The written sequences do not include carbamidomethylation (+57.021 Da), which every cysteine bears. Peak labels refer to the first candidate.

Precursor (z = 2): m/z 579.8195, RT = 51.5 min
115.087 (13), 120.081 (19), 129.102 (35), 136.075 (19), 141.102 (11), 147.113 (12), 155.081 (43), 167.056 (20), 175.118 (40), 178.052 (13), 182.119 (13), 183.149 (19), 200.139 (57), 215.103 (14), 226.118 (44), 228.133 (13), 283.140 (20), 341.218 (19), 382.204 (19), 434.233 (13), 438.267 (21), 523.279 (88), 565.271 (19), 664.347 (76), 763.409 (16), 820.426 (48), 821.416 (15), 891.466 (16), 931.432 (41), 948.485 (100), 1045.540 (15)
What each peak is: 175.118 [y1] | 434.233 [y4] | 565.271 [y5] | 664.347 [y6] | 763.409 [y7] | 382.204 [y7(2+)] | 820.426 [y8] | 891.466 [y9] | 948.485 [y10] | 1045.540 [y11] | 523.279 [y11(2+)] | 183.149 [a2] | 155.081 [internal PG] | 226.118 [internal PGA] | 228.133 [internal AGV] | 283.140 [internal PGAG]
Leading candidate: LPGAGVVMGTTR
ID confidence: 0.99
Formula: C49H87N15O15S; Monoisotopic mass: 1157.6227 Da; Precursor error: +1.5 ppm; Cleavages seen: 9 of 11; Observed mass: 1157.624 Da; Order taken from the database: G9-T11

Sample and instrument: Recorded for this sample: organism: Mycobacterium smegmatis; material: cell lysate immunoprecipitate; treatment: anti-FLAG pull-down; time: 12 h growth. Proteins were digested with trypsin. The peptide ions were fragmented by HCD; the mass spectrometer was orbitrap.